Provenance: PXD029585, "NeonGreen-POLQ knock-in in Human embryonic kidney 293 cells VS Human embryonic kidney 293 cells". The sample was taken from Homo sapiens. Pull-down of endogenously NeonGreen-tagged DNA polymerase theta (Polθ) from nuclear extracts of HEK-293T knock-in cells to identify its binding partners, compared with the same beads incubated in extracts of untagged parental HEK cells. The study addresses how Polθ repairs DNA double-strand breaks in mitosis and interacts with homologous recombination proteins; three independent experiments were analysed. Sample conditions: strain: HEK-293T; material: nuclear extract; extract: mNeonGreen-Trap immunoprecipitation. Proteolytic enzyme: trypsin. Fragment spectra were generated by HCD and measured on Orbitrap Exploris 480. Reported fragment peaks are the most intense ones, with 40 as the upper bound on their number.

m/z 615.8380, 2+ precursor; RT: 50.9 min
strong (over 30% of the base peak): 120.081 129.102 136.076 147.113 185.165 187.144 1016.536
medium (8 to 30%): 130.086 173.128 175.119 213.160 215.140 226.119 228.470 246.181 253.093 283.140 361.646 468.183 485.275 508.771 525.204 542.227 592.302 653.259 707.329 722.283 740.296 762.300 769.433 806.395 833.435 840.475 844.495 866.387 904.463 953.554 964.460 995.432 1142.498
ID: KEELADRLEK (prob. 0.60)
Identified fragments: 129.10 y1-H2O, 147.11 y1, 130.09 y1-NH3, 844.50 y7
Likely also present: HDGTGGQSIYGDKFEDENFDVK (4+), giving 246.18 y2, 253.09 b2, 468.18 b5, 525.20 b6, 740.30 b8, 866.39 y7, 995.43 y8, 1142.50 y9